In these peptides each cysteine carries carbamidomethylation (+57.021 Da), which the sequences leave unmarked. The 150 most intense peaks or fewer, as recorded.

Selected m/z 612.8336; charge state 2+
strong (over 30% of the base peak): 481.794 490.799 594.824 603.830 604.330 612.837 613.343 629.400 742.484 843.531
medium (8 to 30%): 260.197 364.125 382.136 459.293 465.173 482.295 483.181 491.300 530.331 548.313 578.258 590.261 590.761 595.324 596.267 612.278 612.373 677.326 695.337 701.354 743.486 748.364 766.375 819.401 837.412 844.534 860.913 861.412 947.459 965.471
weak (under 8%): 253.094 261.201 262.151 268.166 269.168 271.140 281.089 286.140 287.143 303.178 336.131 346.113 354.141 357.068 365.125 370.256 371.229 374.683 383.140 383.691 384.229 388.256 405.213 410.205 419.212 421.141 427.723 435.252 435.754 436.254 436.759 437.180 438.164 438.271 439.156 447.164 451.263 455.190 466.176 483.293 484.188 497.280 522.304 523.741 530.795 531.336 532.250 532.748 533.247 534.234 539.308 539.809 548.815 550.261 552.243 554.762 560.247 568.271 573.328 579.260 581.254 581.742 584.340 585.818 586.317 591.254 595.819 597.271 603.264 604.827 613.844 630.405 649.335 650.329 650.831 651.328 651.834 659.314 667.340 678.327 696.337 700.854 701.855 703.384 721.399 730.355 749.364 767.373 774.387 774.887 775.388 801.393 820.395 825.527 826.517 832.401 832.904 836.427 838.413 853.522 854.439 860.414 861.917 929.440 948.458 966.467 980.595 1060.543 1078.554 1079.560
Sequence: EDHTLVAAQLK
How sure: 0.99
Molecular formula: C53H89N15O18
Theoretical neutral mass: 1223.6510 Da
Matched intensity: 72%
Organism: Myxococcus xanthus
Order not fixed by the main ion series: none
Interpreted peaks: y(2) = 260.197, y(3) = 388.256, y(4) = 459.293, y(5) = 530.331, y(6) = 629.400, y(7) = 742.484, y(8) = 843.531, y(9) = 980.595, y(9)++ = 490.799, y(10)++ = 548.313, b(3) = 382.136, b(4) = 483.181, b(5) = 596.267, b(6) = 695.337, b(7) = 766.375, b(7)++ = 383.691, b(8) = 837.412, b(8)++ = 419.212, b(9) = 965.471, b(10) = 1078.554, y(3)-NH3 = 371.229, y(8)-H2O = 825.527, y(9)-H2O++ = 481.794, y(10)-H2O++ = 539.308, b(3)-H2O = 364.125, b(4)-H2O = 465.173, b(5)-H2O = 578.258, b(6)-H2O = 677.326, b(7)-H2O = 748.364, b(7)-H2O++ = 374.683, b(8)-H2O = 819.401, b(8)-H2O++ = 410.205, b(9)-H2O = 947.459, b(10)-H2O = 1060.543, a(3) = 354.141, a(4) = 455.190, a(5) = 568.271, a(6) = 667.340, parent-H2O++ = 603.830, parent++ = 612.837, int(DH) = 253.094, int(AAQ) = 271.140, y(2) 13C = 261.201, b(3) 13C = 383.140, b(4)-H2O 13C = 466.176, y(9)-H2O++ 13C = 482.295, b(4) 13C = 484.188, y(9)++ 13C = 491.300, y(5) 13C = 531.336, y(10)-H2O++ 13C = 539.809, y(10)++ 13C = 548.815, b(5)-H2O 13C = 579.260, b(5) 13C = 597.271, parent-H2O++ 13C = 604.330, parent-H2O++ 13C2 = 604.827, parent++ 13C = 613.343, parent++ 13C2 = 613.844, y(6) 13C = 630.405, b(6)-H2O 13C = 678.327, b(6) 13C = 696.337, y(7) 13C = 743.486, b(7)-H2O 13C = 749.364, b(7) 13C = 767.373, b(8) 13C = 838.413, y(8) 13C = 844.534, b(9)-H2O 13C = 948.458, b(9) 13C = 966.467, b(10) 13C = 1079.560

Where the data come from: The sample is from Myxococcus xanthus DK 1622. Experimental condition: strain: DK1622 background; material: cells. enzyme=trypsin. Instrument: Orbitrap Exploris 480; fragmentation: HCD.